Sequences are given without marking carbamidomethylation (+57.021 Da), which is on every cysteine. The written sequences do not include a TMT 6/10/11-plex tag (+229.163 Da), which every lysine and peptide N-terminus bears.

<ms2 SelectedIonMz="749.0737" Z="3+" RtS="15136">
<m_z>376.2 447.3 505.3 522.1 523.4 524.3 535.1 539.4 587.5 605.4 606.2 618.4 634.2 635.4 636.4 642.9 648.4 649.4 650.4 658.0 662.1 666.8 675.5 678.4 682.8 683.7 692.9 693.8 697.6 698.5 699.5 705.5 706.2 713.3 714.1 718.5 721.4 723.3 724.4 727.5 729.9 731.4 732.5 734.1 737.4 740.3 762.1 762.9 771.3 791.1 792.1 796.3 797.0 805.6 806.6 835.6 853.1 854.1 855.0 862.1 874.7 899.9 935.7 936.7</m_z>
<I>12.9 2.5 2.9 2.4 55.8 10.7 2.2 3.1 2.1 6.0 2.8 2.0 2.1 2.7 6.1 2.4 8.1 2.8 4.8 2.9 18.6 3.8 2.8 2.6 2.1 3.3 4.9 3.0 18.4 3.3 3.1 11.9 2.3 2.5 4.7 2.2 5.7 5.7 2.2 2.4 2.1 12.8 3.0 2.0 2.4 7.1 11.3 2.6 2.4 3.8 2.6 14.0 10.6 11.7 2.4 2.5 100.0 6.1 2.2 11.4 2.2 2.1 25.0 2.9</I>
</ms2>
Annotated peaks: 376.2 y1 | 523.4 y2 | 524.3 y2+i | 618.4 y3-H2O | 636.4 y3 | 662.1 b10(2+) | 697.6 b11(2+) | 705.5 y4-H2O | 762.1 b12(2+) | 796.3 b13-H2O(2+) | 805.6 b13(2+) | 853.1 b14-H2O(2+) | 862.1 b14(2+) | 935.7 b15(2+)
Suggested sequence: VAEFEEFAGLAESIFK [0.80]

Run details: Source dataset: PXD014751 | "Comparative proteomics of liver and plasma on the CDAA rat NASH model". The specimen is from Rattus norvegicus. Sample details: strain: Han Wistar (RjHan:WI); time: 12 weeks on diet; diet: CDAA and CSAA animals mixed in one TMT plex. The enzyme used for digestion was trypsin. Mass spectrometer Orbitrap Fusion Lumos, fragmentation CID. Fragment m/z values are accurate only to about 0.5.